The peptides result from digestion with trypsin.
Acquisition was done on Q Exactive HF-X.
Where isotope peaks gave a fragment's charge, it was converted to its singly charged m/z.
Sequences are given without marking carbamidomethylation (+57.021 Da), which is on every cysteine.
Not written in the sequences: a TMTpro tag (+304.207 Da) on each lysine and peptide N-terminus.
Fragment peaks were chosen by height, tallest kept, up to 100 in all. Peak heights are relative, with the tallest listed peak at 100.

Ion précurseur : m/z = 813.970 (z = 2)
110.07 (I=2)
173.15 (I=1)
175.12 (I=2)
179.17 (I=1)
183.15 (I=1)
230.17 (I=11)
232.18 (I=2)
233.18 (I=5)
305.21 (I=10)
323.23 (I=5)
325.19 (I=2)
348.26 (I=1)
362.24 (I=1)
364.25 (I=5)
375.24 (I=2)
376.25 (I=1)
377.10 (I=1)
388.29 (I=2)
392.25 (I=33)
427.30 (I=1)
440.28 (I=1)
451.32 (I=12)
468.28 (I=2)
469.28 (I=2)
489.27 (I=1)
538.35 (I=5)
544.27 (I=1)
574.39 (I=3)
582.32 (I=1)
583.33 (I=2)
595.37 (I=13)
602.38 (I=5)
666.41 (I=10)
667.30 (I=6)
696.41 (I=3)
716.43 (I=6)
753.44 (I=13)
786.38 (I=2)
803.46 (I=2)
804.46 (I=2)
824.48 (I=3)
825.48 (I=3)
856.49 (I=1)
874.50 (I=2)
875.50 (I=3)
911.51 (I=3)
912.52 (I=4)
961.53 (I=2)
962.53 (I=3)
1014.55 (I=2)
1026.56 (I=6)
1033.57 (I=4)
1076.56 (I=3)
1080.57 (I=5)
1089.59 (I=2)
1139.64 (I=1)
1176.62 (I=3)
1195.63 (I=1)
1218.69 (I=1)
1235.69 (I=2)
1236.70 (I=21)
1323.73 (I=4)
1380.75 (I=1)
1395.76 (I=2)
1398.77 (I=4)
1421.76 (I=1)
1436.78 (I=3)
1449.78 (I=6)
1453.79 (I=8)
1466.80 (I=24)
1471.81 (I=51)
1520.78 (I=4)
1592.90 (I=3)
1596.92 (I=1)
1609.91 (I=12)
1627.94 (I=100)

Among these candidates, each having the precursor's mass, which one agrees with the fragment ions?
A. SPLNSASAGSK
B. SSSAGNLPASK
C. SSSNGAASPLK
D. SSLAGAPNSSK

A, which is SPLNSASAGSK.

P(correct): 0.99
Ion assignments: whole tag at 305.21, int PLN at 325.19, a1 at 364.25, b1 at 392.25, y1 at 451.32, y2 at 538.35, a3 at 574.39, y3 at 595.37, b3 at 602.38, y4 at 666.41, b4 at 716.43, y5 at 753.44, b5 at 803.46, b5 isotope at 804.46, y6 at 824.48, y6 isotope at 825.48, b6-H2O at 856.49, b6 at 874.50, y7 at 911.51, b7 at 961.53, b8-H2O at 1014.55, b9 at 1089.59, b10 at 1176.62, y10 at 1235.69